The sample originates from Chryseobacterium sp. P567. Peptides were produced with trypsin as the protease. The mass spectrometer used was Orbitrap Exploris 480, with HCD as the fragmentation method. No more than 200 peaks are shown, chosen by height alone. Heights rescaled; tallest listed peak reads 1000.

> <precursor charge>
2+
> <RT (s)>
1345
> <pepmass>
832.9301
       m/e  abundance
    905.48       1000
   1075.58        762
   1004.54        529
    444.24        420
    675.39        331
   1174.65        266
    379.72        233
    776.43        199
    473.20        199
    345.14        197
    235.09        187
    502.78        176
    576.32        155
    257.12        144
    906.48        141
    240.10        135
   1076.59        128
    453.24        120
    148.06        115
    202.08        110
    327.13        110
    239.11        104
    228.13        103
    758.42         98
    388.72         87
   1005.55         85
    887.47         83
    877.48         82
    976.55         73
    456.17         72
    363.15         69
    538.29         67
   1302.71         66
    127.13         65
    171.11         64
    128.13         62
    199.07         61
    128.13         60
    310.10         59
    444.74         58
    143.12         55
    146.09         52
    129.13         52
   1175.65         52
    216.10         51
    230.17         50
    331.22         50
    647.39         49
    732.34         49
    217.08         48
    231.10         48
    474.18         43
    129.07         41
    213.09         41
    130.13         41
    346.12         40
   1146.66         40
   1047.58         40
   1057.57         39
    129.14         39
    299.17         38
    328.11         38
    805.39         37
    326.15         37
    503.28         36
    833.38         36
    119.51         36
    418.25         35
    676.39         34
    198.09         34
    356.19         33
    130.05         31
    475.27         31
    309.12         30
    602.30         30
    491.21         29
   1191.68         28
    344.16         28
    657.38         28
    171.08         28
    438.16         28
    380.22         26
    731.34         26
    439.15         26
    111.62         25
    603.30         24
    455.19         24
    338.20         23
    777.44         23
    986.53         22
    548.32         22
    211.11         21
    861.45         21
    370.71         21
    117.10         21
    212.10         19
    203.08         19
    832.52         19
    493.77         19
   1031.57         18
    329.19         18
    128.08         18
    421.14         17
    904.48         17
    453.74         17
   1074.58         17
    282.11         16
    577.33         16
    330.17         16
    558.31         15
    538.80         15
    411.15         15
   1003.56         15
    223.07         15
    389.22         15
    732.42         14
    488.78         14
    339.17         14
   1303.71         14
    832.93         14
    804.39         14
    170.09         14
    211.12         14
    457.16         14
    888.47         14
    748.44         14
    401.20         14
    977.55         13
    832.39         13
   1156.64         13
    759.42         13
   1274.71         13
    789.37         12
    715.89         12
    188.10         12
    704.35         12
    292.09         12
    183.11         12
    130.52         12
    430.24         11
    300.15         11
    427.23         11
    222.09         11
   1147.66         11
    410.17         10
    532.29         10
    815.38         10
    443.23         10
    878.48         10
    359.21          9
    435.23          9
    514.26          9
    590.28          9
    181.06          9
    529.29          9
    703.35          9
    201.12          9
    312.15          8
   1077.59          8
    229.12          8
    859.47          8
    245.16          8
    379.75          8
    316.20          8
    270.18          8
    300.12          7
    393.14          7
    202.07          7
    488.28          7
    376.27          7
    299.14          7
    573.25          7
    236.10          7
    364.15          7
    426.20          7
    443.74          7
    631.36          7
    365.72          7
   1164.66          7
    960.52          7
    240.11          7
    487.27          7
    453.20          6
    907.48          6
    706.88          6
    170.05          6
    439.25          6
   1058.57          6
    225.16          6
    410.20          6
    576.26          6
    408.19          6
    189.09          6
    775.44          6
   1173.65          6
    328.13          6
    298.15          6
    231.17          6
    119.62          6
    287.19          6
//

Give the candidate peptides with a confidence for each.
(tmt)-TSGTVTEVAVQQSE - 99%

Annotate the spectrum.
148.06 y1
235.09 y2
363.15 y3
491.21 y4
590.28 y5
331.22 b1
418.25 b2
475.27 b3
576.32 b4
675.39 b5
776.43 b6
905.48 b7
1004.54 b8
1075.58 b9
1174.65 b10
1302.71 b11
130.05 y1-H2O
217.08 y2-H2O
345.14 y3-H2O
346.12 y3-NH3
473.20 y4-H2O
474.18 y4-NH3
573.25 y5-NH3
558.31 b4-H2O
657.38 b5-H2O
758.42 b6-H2O
887.47 b7-H2O
986.53 b8-H2O
1057.57 b9-H2O
1156.64 b10-H2O
548.32 a4
647.39 a5
748.44 a6
877.48 a7
976.55 a8
1047.58 a9
1146.66 a10
1274.71 a11
832.93 precursor++
143.12 int. VA-CO
171.11 int. VA
183.11 int. TV-H2O
188.10 int. QS-CO
198.09 int. QS-H2O
201.12 int. TV
211.11 int. EV-H2O
213.09 int. TE-H2O
216.10 int. QS
228.13 int. VQ
229.12 int. EV
231.10 int. TE
257.12 int. QQ
270.18 int. VAV
299.17 int. AVQ
300.15 int. EVA
312.15 int. VTE-H2O
326.15 int. QQS-H2O
330.17 int. VTE
344.16 int. QQS
356.19 int. VQQ
401.20 int. TEVA
427.23 int. AVQQ
443.23 int. VQQS
230.17 tag ion
127.13 reporter
128.13 reporter
128.13 reporter
129.13 reporter
129.14 reporter
130.13 reporter
231.17 tag ion iso1
236.10 y2 iso1
364.15 y3 iso1
577.33 b4 iso1
676.39 b5 iso1
777.44 b6 iso1
878.48 a7 iso1
888.47 b7-H2O iso1
906.48 b7 iso1
907.48 b7 iso2
977.55 a8 iso1
1005.55 b8 iso1
1058.57 b9-H2O iso1
1076.59 b9 iso1
1077.59 b9 iso2
1147.66 a10 iso1
1175.65 b10 iso1
1303.71 b11 iso1

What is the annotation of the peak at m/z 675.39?
The identity of the m/z 675.39 peak is b5: the first 5 residues (TSGTV), charge 1+.

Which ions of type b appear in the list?
b1, b2, b3, b4, b5, b6, b7, b8, b9, b10 and b11.

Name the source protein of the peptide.
Efflux transporter outer membrane subunit (EU348_22150, A0A411DTT7, Chryseobacterium indologenes), residues 218 to 231.

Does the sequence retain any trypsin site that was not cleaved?
No.